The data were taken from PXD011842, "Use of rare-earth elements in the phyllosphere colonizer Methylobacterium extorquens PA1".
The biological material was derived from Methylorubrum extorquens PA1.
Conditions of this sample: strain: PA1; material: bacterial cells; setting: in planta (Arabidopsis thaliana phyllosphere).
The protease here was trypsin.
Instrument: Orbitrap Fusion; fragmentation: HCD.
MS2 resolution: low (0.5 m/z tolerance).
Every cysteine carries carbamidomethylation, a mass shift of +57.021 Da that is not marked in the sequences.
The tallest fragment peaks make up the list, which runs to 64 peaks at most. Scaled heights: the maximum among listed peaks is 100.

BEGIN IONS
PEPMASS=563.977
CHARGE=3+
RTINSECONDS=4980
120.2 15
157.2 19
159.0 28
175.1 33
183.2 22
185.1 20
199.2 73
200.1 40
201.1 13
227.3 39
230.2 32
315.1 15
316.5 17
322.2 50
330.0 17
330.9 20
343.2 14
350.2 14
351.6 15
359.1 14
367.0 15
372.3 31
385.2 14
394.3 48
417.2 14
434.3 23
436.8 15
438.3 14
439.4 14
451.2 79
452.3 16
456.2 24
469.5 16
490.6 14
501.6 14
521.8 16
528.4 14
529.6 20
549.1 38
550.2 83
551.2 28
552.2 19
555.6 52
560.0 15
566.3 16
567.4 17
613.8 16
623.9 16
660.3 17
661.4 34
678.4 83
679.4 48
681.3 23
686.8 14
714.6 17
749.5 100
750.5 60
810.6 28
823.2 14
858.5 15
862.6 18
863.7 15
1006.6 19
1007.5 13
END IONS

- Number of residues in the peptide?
  The peptide has 16 residues.

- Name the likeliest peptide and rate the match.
  LLSAALDGSLAQVEFR
Probability correct: 99%

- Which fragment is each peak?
  y1: 175.1
y2: 322.2
y3: 451.2
y4: 550.2
y5: 678.4
y6: 749.5
y7: 862.6
y9: 1006.6
b2: 227.3
b4: 385.2
b5: 456.2
y5-NH3: 661.4
b5-H2O: 438.3
a2: 199.2
immonium F: 120.2
y3 13C: 452.3
y4 13C: 551.2
y5 13C: 679.4
y6 13C: 750.5
y9 13C: 1007.5

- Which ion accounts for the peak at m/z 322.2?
  mz=322.2; ion=y2; description=the last 2 residues (FR), charge 1+

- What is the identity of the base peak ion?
  mz=749.5; ion=y6; description=the last 6 residues (AQVEFR), charge 1+